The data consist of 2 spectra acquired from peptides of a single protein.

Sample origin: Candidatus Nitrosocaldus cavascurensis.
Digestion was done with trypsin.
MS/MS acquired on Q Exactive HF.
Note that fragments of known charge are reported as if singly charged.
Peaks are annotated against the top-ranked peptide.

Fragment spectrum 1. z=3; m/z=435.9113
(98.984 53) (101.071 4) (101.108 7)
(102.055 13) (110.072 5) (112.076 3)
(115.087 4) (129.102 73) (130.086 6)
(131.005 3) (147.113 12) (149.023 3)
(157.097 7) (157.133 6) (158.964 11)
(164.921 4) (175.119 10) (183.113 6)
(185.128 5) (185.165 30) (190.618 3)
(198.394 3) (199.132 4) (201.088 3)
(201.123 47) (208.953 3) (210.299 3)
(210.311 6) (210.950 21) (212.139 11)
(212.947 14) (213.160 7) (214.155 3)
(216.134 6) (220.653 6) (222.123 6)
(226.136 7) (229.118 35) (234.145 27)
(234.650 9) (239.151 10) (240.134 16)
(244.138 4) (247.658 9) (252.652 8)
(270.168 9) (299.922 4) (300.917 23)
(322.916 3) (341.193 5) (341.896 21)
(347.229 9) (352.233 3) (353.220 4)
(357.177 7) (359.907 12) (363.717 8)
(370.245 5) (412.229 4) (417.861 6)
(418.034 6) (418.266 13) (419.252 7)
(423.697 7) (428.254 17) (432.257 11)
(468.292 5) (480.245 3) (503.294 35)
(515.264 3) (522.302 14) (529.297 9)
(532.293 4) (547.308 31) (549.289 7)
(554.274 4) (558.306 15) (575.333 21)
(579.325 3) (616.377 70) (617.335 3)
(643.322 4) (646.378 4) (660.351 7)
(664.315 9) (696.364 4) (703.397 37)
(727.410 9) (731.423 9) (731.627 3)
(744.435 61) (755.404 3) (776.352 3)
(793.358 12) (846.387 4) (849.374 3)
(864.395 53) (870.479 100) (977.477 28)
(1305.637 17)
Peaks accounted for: y(1) = 147.113; y(2) = 234.145; y(3) = 347.229; y(4) = 418.266; y(5) = 547.308; y(6) = 646.378; y(7) = 703.397; b(2) 2+ = 129.102; b(5) = 532.293; b(7) = 660.351; y(1)-NH3 = 130.086; y(2)-H2O = 216.134; y(4)-NH3 2+ = 201.123; y(5)-H2O = 529.297; b(4)-H2O 2+ = 222.123; b(5)-CH4SO = 468.292; b(5)-NH3 = 515.264; b(7)-NH3 = 643.322; a(1) = 101.108; int AGVE = 357.177; imm(E) = 102.055
Call: KKGM[Oxidation]AAGVEALSK (prob. 99%)

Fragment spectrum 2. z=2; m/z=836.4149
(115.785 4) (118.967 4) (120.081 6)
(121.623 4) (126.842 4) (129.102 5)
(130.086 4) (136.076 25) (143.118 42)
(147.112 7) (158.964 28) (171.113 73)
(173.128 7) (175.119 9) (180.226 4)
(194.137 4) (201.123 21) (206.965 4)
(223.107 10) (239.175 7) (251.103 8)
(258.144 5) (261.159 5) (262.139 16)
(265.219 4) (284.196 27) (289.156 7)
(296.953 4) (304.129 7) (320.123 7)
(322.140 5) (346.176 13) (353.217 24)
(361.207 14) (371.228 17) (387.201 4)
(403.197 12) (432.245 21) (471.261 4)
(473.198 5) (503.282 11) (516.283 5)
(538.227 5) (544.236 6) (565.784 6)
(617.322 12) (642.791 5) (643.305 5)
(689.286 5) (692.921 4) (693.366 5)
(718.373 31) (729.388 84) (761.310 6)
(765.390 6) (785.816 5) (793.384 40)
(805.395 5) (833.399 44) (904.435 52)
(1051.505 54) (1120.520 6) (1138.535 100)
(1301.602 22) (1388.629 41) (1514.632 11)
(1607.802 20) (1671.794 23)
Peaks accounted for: y(1) = 147.112; y(2) = 262.139; y(3) = 361.207; y(4) = 432.245; y(5) = 503.282; y(6) = 617.322; y(7) = 718.373; y(8) = 833.399; y(9) = 904.435; y(10) = 1051.505; y(11) = 1138.535; y(12) = 1301.602; y(13) = 1388.629; b(2) = 171.113; b(3) = 284.196; b(4) = 371.228; y(1)-H2O = 129.102; y(1)-NH3 = 130.086; y(11)-H2O = 1120.520; y(12)-NH3 2+ = 642.791; b(4)-H2O = 353.217; b(5)-H2O = 516.283; a(2) = 143.118; int LS-CO = 173.128; int LS = 201.123; int SY-CO = 223.107; int SY = 251.103; imm(F) = 120.081; imm(Y) = 136.076
Call: AVLSYSFADTNAAVDK (prob. 99%)

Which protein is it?
A-type ATP synthase subunit D (atpD, A0A2K5ANP9).

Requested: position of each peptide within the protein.
AVLSYSFADTNAAVDK (117-132), KKGMAAGVEALSK (211-223).

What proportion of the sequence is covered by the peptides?
The protein has 241 residues and they cover 29 of them (12%).